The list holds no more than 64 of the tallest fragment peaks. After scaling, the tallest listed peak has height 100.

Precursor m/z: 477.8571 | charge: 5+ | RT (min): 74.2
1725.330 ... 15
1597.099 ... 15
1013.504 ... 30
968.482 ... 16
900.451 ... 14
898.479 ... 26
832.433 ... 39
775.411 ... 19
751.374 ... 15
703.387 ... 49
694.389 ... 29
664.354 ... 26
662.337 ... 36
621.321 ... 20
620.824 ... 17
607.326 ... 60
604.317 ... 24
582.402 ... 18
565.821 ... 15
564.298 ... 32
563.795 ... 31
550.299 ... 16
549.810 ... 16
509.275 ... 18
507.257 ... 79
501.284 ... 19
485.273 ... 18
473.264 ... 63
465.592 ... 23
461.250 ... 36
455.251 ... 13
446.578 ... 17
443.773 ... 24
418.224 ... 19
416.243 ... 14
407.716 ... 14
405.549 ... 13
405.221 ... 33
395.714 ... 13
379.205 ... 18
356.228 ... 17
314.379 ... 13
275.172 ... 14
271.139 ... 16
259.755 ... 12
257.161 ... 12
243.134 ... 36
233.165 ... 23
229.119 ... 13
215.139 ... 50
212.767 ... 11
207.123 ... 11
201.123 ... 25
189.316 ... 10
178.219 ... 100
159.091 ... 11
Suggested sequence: LEK(gg)HYLDINTVLEK(gg)WQK
Confidence in the match: leaning, 80%
Runners-up: another sequence or form (doubtful, 20%)
Ion assignments: 275.172: y2, 461.250: y3, 703.387: y4, 832.433: y5, 473.264: y6++, 243.134: b2, 485.273: b3, 898.479: b6, 1013.504: b7, 507.257: b7++, 563.795: b8++, 620.824: b9++, 257.161: y2-H2O, 407.716: y5-H2O++, 604.317: b4-H2O, 662.337: b10-H2O++, 215.139: a2, 201.123: int(TV), 229.119: int(LD), 159.091: imm. W, 564.298: b8++ 13C, 621.321: b9++ 13C

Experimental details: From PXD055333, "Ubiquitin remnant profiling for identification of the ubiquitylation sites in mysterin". Species sampled: Homo sapiens. Conditions of this sample: strain: HEK293T; material: cells; genotype: mysterin RZ finger mutant (H4509A) overexpression; extract: K-ε-GG ubiquitin remnant peptide enrichment. Enzyme used for proteolysis: trypsin. Instrument used: Orbitrap Fusion Lumos. Fragmentation used: HCD.